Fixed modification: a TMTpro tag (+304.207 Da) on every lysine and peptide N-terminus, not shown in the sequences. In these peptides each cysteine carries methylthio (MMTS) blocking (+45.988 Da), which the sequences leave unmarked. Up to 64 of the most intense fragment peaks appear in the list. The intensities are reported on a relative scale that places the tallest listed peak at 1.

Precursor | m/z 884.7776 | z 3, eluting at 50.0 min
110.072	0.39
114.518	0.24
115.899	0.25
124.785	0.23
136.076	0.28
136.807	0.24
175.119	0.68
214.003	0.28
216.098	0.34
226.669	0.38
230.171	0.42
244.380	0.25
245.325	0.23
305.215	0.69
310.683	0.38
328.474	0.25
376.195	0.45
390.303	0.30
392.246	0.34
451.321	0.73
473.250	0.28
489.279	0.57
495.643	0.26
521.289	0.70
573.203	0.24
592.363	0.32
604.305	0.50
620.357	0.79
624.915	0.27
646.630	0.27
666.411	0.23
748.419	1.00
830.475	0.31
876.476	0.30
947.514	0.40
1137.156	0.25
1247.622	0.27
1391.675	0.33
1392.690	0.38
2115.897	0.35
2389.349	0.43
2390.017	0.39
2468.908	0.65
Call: SEVQQAVSQGSSDSQILDLSNR
Match probability: 99%
Next best: n/a
Intensity explained: 47%
From protein: Poly [ADP-ribose] polymerase 1 (PARP1, P09874)
Protein's organism: Homo sapiens
Measured neutral mass: 2651.311 Da
Residues the ladder does not order: V7-Q9, G10-S11, S12-Q15, S20-N21
Peak labels: b4 748.419; b3 620.357; b2 521.289; cleaved tag 305.215; y1 175.119; y4 489.279; y5 604.305; y3 376.195; b6 947.514; b1 392.246; SQ internal 216.098; y13 1391.675; a3 592.363; y7 830.475; b5 876.476; y11 1247.622

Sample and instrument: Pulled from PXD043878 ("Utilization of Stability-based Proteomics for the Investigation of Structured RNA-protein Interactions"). The sample was prepared from Homo sapiens. Sample details: strain: LNCaP; material: nuclear lysate. Protein cleavage by trypsin. Instrument: Orbitrap Exploris 480 (fragmentation by HCD).